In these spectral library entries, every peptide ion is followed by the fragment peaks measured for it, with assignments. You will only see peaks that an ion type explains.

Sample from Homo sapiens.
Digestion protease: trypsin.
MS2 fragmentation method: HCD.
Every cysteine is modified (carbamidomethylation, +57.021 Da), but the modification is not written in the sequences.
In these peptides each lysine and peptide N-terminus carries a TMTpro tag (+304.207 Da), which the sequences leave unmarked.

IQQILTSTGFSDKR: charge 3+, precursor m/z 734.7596
120.081 59 imm(F)
175.119 80 y1
304.214 46 y2++
305.215 89 whole tag
390.305 37 a1
418.299 95 b1
546.358 100 b2
674.416 55 b3
787.500 35 b4
1013.575 23 y6
1201.650 25 y8
1302.696 27 y9
1303.699 28 y9 isotope
1415.784 22 y10
Probability: 0.99

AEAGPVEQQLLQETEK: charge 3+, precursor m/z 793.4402
240.097 40 int. EQ-H2O
242.150 12 int. QL
257.124 18 int. QQ
258.108 20 int. EQ
305.216 26 whole tag
326.170 8 int. PVE
368.156 10 int. EQQ-H2O
376.254 11 b1
386.166 8 int. EQQ
451.322 87 y1
505.296 25 b2
562.348 10 y2-H2O
576.333 33 b3
580.364 56 y2
615.343 13 b4-H2O
633.354 96 b4
681.410 61 y3
801.480 23 a6
810.454 39 y4
829.475 100 b6
921.487 16 y5-NH3
938.513 27 y5
958.518 69 b7
1051.597 18 y6
1086.577 22 b8
1214.630 15 b9
Probability: 0.99

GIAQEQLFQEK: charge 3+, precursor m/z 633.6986
120.081 78 imm(F)
305.215 75 whole tag
362.236 14 b1
451.320 100 y1
475.320 46 b2
546.357 46 b3
580.364 40 y2
674.416 44 b4
691.392 13 y3-NH3
708.420 17 y3
803.455 22 b5
855.491 13 y4
931.516 21 b6
Probability: 0.99